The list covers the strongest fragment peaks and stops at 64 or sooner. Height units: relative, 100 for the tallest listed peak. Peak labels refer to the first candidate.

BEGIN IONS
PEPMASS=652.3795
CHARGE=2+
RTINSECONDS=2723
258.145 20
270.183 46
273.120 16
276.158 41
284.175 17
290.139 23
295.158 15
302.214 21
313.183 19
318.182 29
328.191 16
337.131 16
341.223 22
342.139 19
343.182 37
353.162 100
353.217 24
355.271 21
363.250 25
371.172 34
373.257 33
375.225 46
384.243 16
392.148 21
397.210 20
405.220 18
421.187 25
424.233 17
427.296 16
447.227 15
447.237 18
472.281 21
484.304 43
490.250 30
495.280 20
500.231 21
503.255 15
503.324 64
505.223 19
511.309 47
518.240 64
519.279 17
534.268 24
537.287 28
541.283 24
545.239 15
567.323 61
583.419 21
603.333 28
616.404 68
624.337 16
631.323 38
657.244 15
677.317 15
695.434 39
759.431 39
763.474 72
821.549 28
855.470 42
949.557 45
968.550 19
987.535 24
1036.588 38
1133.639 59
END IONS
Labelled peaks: {"276.158": "y(2) +EK", "375.225": "y(3) +V", "503.324": "y(4) +K", "616.404": "y(5) +I", "763.474": "y(6) +F", "949.557": "y(7) +W", "1036.588": "y(8) +S", "1133.639": "y(9) +P", "567.323": "y(9) 2+", "541.283": "b(5)", "258.145": "y(2)-H2O", "353.162": "internal PSW-H2O", "371.172": "internal PSW", "421.187": "internal SWF", "518.240": "internal PSWF", "631.323": "internal PSWFI"}
Best hit: AVPSWFIKVEK
P(correct): 99%
Chemical formula: C64H98N14O15; Share of listed intensity explained: 42%; Bond coverage: 8 of 10; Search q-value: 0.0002; Precursor neutral mass: 1302.744 Da

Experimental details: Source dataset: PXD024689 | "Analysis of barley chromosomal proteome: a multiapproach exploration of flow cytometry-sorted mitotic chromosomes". The sample comes from Hordeum vulgare. Sample conditions: strain: Morex. Protein cleavage by trypsin. Measurements were performed with maXis as the instrument.